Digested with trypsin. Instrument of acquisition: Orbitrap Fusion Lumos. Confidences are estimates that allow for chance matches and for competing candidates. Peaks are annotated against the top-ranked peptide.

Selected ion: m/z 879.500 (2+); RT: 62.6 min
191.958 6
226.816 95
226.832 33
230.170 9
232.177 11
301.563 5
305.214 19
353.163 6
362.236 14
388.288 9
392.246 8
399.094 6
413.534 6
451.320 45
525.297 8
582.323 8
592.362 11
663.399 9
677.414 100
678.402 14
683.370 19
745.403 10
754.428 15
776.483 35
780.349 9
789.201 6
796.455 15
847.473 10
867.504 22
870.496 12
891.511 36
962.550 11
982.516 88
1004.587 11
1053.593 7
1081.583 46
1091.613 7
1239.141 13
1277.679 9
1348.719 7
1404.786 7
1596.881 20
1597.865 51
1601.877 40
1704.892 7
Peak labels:
451.320: y1
677.414: y3
776.483: y4
891.511: y5
962.550: y6
362.236: b1
525.297: b2
582.323: b3
683.370: b4
796.455: b5
982.516: b7
1081.583: b8
1053.593: a8
870.496: parent-H2O++
305.214: intact tag
Ranked matches:
1) (tmtpro)-GYGTLADVPEK(tmtpro) (99%)
Elemental formula: C67[13C]14H130N14[15N]4O24; Monoisotopic mass: 1756.9856 Da; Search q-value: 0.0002; Order not shown by the fragments: P9-E10